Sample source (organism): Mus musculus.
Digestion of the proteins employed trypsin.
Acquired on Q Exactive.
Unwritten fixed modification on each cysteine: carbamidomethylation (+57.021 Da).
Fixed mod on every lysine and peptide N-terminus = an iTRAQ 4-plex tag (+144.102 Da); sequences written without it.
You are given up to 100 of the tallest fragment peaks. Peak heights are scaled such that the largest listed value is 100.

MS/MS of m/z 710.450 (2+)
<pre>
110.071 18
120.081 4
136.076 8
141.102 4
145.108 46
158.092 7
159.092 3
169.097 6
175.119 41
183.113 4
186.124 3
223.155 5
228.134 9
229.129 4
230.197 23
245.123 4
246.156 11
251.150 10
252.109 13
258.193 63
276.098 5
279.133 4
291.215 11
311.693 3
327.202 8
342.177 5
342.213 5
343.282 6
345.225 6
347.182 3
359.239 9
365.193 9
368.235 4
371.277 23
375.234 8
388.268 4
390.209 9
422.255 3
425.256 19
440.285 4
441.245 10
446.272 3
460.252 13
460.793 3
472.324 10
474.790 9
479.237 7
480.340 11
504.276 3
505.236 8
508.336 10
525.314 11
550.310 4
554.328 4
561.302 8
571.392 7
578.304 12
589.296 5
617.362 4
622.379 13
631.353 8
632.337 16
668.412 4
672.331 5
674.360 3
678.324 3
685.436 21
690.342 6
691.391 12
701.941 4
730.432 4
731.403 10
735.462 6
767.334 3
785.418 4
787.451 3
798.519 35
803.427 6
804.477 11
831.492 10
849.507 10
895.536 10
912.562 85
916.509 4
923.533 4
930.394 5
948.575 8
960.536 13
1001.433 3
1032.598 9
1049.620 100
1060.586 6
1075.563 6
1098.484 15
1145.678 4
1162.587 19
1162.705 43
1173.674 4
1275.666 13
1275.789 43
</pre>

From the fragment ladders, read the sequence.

A neutral mass of 1418.885 Da follows from the precursor at m/z 710.450 with charge 2+.

Here is the y series, read from the C-terminus and starting from water plus a proton (19.018):
y1 175.119: +156.101 = R
y2 246.156: +71.037 = A
y3 359.239: +113.083 = L/I
y4 472.324: +113.085 = L/I
y5 571.392: +99.068 = V
y6 685.436: +114.044 = N
y7 798.519: +113.083 = L/I
y8 912.562: +114.043 = N
y9 1049.620: +137.058 = H
y10 1162.705: +113.085 = L/I
From the final y ion to the full peptide (MH+): 257.19 = L/I with the terminal +144.10

b ions, from the N-terminus, starting at a proton (1.007):
b1 258.193: +257.186 = L/I with the terminal +144.10
b2 371.277: +113.084 = L/I
b3 508.336: +137.059 = H
b4 622.379: +114.043 = N
b5 735.462: +113.083 = L/I
b6 849.507: +114.045 = N
b7 948.575: +99.068 = V

The spectrum is assigned to LIHNLNVILAR, calculated mass 1418.884 Da. These steps cannot tell L from I.

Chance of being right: 99%
Ion assignments: immonium H 110.071; intact tag 145.108; y_1-NH3 158.092; y_1 175.119; int. IH-CO 223.155; int. NL 228.134; y_2-NH3 229.129; a_1 230.197; y_2 246.156; int. IH 251.150; int. HN 252.109; b_1 258.193; int. LNV 327.202; int. NLN 342.177; y_3-NH3 342.213; a_2 343.282; y_3 359.239; int. IHN 365.193; b_5++ 368.235; b_2 371.277; b_6++ 425.256; int. LNVI 440.285; int. NLNV 441.245; y_4 472.324; b_7++ 474.790; int. HNLN 479.237; a_3 480.340; b_3 508.336; y_9++ 525.314; y_5 571.392; b_4 622.379; y_6-NH3 668.412; y_6 685.436; precursor-NH3++ 701.941; b_5 735.462; y_7 798.519; b_6-H2O 831.492; b_6 849.507; y_8-NH3 895.536; y_8 912.562; b_7 948.575; y_9-NH3 1032.598; y_9 1049.620; y_10-NH3 1145.678; y_10 1162.705